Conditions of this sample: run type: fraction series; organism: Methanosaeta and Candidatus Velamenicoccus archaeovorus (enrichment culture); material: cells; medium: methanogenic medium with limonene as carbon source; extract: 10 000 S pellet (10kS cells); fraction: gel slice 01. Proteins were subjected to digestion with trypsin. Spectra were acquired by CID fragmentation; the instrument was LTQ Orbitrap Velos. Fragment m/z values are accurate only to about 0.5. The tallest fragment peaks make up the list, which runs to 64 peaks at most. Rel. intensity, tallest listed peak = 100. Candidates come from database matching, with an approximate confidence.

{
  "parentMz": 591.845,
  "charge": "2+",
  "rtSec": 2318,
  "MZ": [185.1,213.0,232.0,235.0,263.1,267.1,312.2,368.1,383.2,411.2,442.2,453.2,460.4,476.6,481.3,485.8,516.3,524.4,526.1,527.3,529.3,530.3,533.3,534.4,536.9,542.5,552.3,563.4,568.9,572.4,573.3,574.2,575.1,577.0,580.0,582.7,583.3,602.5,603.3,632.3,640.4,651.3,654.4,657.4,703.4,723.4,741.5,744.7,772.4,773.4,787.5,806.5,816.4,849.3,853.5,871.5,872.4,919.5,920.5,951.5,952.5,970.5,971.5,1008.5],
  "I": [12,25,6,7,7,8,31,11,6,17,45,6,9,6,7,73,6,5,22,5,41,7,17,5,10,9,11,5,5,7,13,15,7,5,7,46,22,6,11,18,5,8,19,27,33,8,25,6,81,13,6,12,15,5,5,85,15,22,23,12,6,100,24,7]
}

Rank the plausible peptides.
VIVVDQSPIGR (confidence 99%)

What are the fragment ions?
232.0 y2, 442.2 y4, 529.3 y5, 657.4 y6, 772.4 y7, 871.5 y8, 970.5 y9, 485.8 y9++, 542.5 y10++, 213.0 b2, 312.2 b3, 411.2 b4, 654.4 b6, 741.5 b7, 951.5 b9, 1008.5 b10, 640.4 y6-NH3, 853.5 y8-H2O, 533.3 y10-H2O++, 723.4 b7-H2O, 185.1 a2, 383.2 a4, 582.7 precursor-H2O++, 530.3 y5 iso1, 773.4 y7 iso1, 872.4 y8 iso1, 971.5 y9 iso1

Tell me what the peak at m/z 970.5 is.
m/z: 970.5 | Ion: y9 | Description: the last 9 residues (VVDQSPIGR), charge 1+

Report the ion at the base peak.
Peak m/z 970.5 -> y9: the last 9 residues (VVDQSPIGR), charge 1+.

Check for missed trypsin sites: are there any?
It has none.